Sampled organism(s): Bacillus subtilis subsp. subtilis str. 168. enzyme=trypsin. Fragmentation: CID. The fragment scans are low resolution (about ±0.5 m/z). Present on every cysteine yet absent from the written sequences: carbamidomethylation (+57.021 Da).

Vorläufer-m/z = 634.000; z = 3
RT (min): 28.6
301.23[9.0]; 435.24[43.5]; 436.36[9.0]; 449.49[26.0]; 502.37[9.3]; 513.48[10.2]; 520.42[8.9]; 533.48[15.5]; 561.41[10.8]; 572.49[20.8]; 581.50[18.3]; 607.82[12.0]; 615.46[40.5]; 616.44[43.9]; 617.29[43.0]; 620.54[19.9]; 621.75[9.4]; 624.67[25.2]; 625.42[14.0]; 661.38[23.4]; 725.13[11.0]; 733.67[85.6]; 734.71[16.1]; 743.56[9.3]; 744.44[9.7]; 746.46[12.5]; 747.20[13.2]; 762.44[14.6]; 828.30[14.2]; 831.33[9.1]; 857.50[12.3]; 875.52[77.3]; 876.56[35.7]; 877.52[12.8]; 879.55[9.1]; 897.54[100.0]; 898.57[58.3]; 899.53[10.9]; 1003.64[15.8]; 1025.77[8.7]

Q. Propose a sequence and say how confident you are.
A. YRDPETLKPVEYYVK
Confidence: 99%

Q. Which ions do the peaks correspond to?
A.
435.24 → b3
436.36 → b3 isotope
449.49 → y7++
502.37 → b8++
513.48 → y8++
572.49 → y4
620.54 → y10++
661.38 → b5
733.67 → y12++
744.44 → b6-H2O
746.46 → b12++
762.44 → b6
828.30 → b13++
857.50 → b7-H2O
875.52 → b7
876.56 → b7 isotope
879.55 → y7-H2O
897.54 → y7
898.57 → y7 isotope
1003.64 → b8
1025.77 → y8

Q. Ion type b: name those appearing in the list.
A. b3, b5, b6, b7, b8, b12 and b13.